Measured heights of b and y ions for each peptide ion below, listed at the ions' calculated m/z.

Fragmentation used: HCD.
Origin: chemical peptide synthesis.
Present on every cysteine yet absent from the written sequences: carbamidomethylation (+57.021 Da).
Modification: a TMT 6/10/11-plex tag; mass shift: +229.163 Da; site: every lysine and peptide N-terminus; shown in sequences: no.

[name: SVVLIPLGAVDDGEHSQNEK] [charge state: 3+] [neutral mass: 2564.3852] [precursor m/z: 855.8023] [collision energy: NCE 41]
ProductMz | Rel. Int. | Annotation
---: | ---: | ---:
317.202 | 0.170 | b1
376.276 | 0.270 | y1
416.271 | 0.310 | b2
486.259 | 0.060 | y6 2+
505.318 | 0.100 | y2
515.339 | 0.680 | b3
579.291 | 0.020 | y8 2+
619.361 | 0.150 | y3
628.423 | 1.000 | b4
636.805 | 0.020 | y9 2+
741.507 | 0.490 | b5
747.420 | 0.120 | y4
807.881 | 0.010 | y13 2+
834.452 | 0.270 | y5
971.511 | 0.070 | y6
1008.665 | 0.010 | b8
1100.553 | 0.010 | y7
1157.575 | 0.040 | y8
1272.602 | 0.020 | y9
1387.629 | 0.020 | y10
//

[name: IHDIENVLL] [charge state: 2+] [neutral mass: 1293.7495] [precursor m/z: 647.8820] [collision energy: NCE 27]
ProductMz | Rel. Int. | Annotation
---: | ---: | ---:
245.186 | 0.070 | y2
354.716 | 0.020 | b4 2+
419.237 | 0.060 | b5 2+
476.258 | 0.930 | b6 2+
476.759 | 0.330 | y8 2+
525.793 | 1.000 | b7 2+
582.335 | 0.100 | b8 2+
595.340 | 0.020 | b3
708.424 | 0.020 | b4
837.467 | 0.020 | b5
951.510 | 0.030 | b6
1050.578 | 0.040 | b7
//

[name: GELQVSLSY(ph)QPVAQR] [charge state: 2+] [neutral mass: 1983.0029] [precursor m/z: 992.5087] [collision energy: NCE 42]
ProductMz | Rel. Int. | Annotation
---: | ---: | ---:
175.119 | 0.500 | y1
287.192 | 0.260 | b1
303.178 | 0.150 | y2
374.215 | 0.410 | y3
416.234 | 1.000 | b2
473.283 | 0.030 | y4
529.318 | 0.580 | b3
570.336 | 0.320 | y5
657.377 | 0.880 | b4
698.394 | 0.070 | y6
756.445 | 0.340 | b5
843.477 | 0.330 | b6
941.424 | 0.030 | y7
956.561 | 0.120 | b7
1028.456 | 0.070 | y8
1043.593 | 0.140 | b8
1141.540 | 0.040 | y9
1228.572 | 0.110 | y10
1286.623 | 0.020 | b9
1414.682 | 0.050 | b10
//

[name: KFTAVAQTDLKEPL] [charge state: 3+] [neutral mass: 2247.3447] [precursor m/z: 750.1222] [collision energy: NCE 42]
ProductMz | Rel. Int. | Annotation
---: | ---: | ---:
132.102 | 0.040 | y1
229.155 | 0.270 | y2
294.218 | 0.130 | b1 2+
367.752 | 0.170 | b2 2+
418.276 | 0.910 | b3 2+
453.794 | 1.000 | b4 2+
503.328 | 0.600 | b5 2+
538.847 | 0.270 | b6 2+
587.428 | 0.190 | b1
602.876 | 0.160 | b7 2+
653.400 | 0.050 | b8 2+
710.914 | 0.170 | b9 2+
715.455 | 0.180 | y4
734.497 | 0.080 | b2
767.456 | 0.020 | b10 2+
828.539 | 0.110 | y5
835.544 | 0.130 | b3
906.581 | 0.230 | b4
943.566 | 0.050 | y6
1005.650 | 0.140 | b5
1044.614 | 0.050 | y7
1076.687 | 0.070 | b6
1172.672 | 0.020 | y8
1204.745 | 0.030 | b7
1243.710 | 0.020 | y9
1342.778 | 0.020 | y10
1420.820 | 0.050 | b9
//

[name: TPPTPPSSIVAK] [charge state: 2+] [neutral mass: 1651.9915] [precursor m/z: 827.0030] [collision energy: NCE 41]
ProductMz | Rel. Int. | Annotation
---: | ---: | ---:
331.218 | 1.000 | b1
376.276 | 0.700 | y1
428.271 | 0.040 | b2
447.313 | 0.920 | y2
465.795 | 0.110 | y7 2+
514.321 | 0.960 | y8 2+
546.381 | 0.760 | y3
626.371 | 0.270 | b4
659.465 | 0.200 | y4
661.898 | 0.260 | y11 2+
746.497 | 0.230 | y5
833.529 | 0.270 | y6
930.582 | 0.550 | y7
994.541 | 0.030 | b8
1027.635 | 0.920 | y8
1107.625 | 0.020 | b9
1128.683 | 0.100 | y9
1225.735 | 0.090 | y10
1322.788 | 0.190 | y11
//

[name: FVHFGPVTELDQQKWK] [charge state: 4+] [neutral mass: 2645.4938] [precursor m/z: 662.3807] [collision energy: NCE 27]
ProductMz | Rel. Int. | Annotation
---: | ---: | ---:
307.187 | 0.380 | b3 2+
376.276 | 0.080 | y1
377.239 | 0.080 | b1
380.721 | 0.100 | b4 2+
409.232 | 0.360 | b5 2+
457.758 | 0.060 | b6 2+
460.310 | 0.070 | y3 2+
476.307 | 0.370 | b2
507.292 | 0.150 | b7 2+
524.339 | 0.070 | y4 2+
557.816 | 0.030 | b8 2+
562.355 | 0.100 | y2
588.369 | 0.270 | y5 2+
610.689 | 0.110 | y11 3+
613.366 | 0.520 | b3
622.337 | 0.090 | b9 2+
629.696 | 0.030 | y12 3+
645.882 | 0.280 | y6 2+
678.719 | 0.030 | y13 3+
678.879 | 0.030 | b10 2+
695.723 | 0.020 | b14 3+
702.424 | 0.300 | y7 2+
724.405 | 0.010 | y14 3+
736.393 | 0.060 | b11 2+
760.434 | 0.120 | b4
766.945 | 0.290 | y8 2+
817.456 | 1.000 | b5
867.004 | 0.160 | y10 2+
915.530 | 0.340 | y11 2+
919.613 | 0.020 | y3
944.041 | 0.390 | y12 2+
1013.577 | 0.010 | b7
1017.575 | 0.080 | y13 2+
1047.672 | 0.020 | y4
1175.730 | 0.010 | y5
1290.757 | 0.020 | y6
1403.841 | 0.010 | y7
//

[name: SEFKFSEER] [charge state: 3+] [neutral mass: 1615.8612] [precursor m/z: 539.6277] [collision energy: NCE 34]
ProductMz | Rel. Int. | Annotation
---: | ---: | ---:
175.119 | 0.880 | y1
304.162 | 1.000 | y2
317.202 | 0.140 | b1
433.204 | 0.030 | y3
446.245 | 0.310 | b2
475.789 | 0.470 | b4 2+
512.785 | 0.040 | y6 2+
520.236 | 0.080 | y4
549.323 | 0.240 | b5 2+
586.319 | 0.170 | y7 2+
592.839 | 0.320 | b6 2+
650.840 | 0.090 | y8 2+
657.361 | 0.490 | b7 2+
667.305 | 0.130 | y5
721.882 | 0.370 | b8 2+
1024.562 | 0.020 | y6
//

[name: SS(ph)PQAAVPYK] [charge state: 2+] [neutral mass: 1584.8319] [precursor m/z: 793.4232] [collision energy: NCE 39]
ProductMz | Rel. Int. | Annotation
---: | ---: | ---:
317.202 | 0.180 | b1
376.276 | 0.320 | y1
439.271 | 0.030 | y6 2+
484.201 | 0.060 | b2
539.339 | 0.080 | y2
636.392 | 1.000 | y3
709.312 | 0.030 | b4
780.349 | 0.030 | b5
806.497 | 0.070 | y5
851.386 | 0.040 | b6
877.534 | 0.040 | y6
950.455 | 0.010 | b7
1102.646 | 0.040 | y8
//